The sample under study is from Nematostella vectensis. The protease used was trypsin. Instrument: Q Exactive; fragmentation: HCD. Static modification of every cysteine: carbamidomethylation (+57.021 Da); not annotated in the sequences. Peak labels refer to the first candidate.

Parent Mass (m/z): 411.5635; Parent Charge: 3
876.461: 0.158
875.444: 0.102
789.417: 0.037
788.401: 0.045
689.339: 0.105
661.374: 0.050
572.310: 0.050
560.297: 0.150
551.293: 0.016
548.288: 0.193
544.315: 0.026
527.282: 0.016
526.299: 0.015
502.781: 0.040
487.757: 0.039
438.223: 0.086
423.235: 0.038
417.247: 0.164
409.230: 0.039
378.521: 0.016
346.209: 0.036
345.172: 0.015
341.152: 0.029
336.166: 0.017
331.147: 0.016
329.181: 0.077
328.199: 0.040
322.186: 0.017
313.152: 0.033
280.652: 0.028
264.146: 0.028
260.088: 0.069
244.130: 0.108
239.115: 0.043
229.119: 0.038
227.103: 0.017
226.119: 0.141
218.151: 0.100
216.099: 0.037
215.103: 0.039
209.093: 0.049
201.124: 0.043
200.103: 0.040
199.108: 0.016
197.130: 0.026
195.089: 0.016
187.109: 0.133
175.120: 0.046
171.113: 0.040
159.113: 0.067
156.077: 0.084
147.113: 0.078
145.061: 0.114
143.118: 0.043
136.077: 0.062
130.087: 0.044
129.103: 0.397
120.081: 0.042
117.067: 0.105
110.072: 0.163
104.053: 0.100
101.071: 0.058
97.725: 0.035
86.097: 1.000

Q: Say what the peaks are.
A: y1 at 147.11; y2 at 218.15; y3 at 346.21; y4 at 417.25; y5 at 548.29; y6 at 661.37; y8 at 876.46; y9(2+) at 502.78; y10(2+) at 560.30; b2 at 229.12; b5 at 572.31; y1-H2O at 129.10; y1-NH3 at 130.09; y3-H2O at 328.20; y3-NH3 at 329.18; y10-H2O(2+) at 551.29; a2 at 201.12; a5 at 544.32; internal-AQ at 200.10; internal-SQ at 216.10; internal-DK at 244.13; internal-MAQ at 331.15; immonium L/I at 86.10; immonium Q at 101.07; immonium M at 104.05

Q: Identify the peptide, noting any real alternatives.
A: {"IDKSQIMAQAK": "99%"}

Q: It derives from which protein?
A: Uncharacterized protein (NEMVEDRAFT_v1g93924, A7RUG0), residues 14 to 24.

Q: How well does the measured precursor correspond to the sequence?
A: Calculation gives m/z 411.5604, hence an error of +7.5 ppm.

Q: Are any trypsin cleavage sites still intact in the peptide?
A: Cleavage did not occur after K3; the total is 1.